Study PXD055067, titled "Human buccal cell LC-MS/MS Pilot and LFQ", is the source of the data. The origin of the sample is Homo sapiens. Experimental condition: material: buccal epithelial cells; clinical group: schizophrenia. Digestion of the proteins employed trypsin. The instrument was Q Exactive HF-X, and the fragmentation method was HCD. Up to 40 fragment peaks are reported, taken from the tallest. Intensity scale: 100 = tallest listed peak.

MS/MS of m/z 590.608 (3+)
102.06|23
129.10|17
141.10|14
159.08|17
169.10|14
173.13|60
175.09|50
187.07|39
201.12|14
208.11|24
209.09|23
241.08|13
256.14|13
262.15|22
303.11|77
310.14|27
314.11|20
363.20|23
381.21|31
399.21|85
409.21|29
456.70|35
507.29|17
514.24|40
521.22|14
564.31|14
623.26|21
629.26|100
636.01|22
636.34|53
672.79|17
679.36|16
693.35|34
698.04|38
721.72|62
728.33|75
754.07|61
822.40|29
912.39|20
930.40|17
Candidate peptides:
* QPTVVGEEW[+15.9949]VDDHSR, probability 0.90
PTMs: oxidation on W9; Formula: C75H112N22O28; Share of listed intensity explained: 60%; Bonds covered: 8 of 14; Protein: Cornulin (CRNN, Q9UBG3); Protein positions: 434-448; Protein's organism: Homo sapiens; Observed mass: 1768.802 Da; Stretches of unproven order: Q1-V4, G6-E8, S14-R15
Peak annotations:
- y2, 262.15
- y3, 399.21
- y4, 514.24
- y5, 629.26
- y6, 728.33
- y7, 930.40
- y10²⁺, 623.26
- y11²⁺, 672.79
- y7-H2O, 912.39
- y7-H2O²⁺, 456.70
- y8-H2O²⁺, 521.22
- b2-H2O, 208.11
- b2-NH3, 209.09
- b3-NH3, 310.14
- b4-NH3, 409.21
- b5-H2O, 507.29
- b6-H2O, 564.31
- b7-H2O, 693.35
- b8-H2O, 822.40
- int GE-CO, 159.08
- int TV-CO, 173.13
- int GE, 187.07
- int TV, 201.12
- E immonium, 102.06